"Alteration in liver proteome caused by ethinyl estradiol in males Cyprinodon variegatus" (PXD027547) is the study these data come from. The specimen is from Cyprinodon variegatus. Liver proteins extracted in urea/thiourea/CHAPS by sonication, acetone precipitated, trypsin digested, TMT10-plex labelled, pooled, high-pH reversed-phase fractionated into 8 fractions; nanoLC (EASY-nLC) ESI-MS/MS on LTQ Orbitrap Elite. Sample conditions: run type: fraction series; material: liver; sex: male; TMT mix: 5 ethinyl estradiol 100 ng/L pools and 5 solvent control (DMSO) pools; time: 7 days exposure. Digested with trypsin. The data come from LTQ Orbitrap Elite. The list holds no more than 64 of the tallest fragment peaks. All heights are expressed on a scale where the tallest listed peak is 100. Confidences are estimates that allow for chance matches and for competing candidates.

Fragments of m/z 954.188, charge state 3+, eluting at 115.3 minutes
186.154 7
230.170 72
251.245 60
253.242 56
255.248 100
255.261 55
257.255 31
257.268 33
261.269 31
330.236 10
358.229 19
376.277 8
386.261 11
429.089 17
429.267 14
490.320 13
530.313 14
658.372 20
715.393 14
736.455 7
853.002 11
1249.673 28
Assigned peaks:
376.277 y1 +K[TMT6plex]
490.320 y2 +N
736.455 y4 +FV
1249.673 y9
358.229 b1 +[TMT6plex]-Q
429.267 b2 +A
530.313 b3 +T
658.372 b4 +Q
715.393 b5 +G
330.236 a1
230.170 whole tag
Top hit: [TMT6plex]-QATQGPC[Carbamidomethyl]NAPK[TMT6plex]PGMLDFVNK[TMT6plex] (0.90)
Chemical formula: C117[13C]12H209N30[15N]3O35S2
Monoisotopic mass: 2859.5344 Da
Cleavages seen: 9 of 19
Order not fixed by the main ion series: P6-K11, P12-D16, F17-V18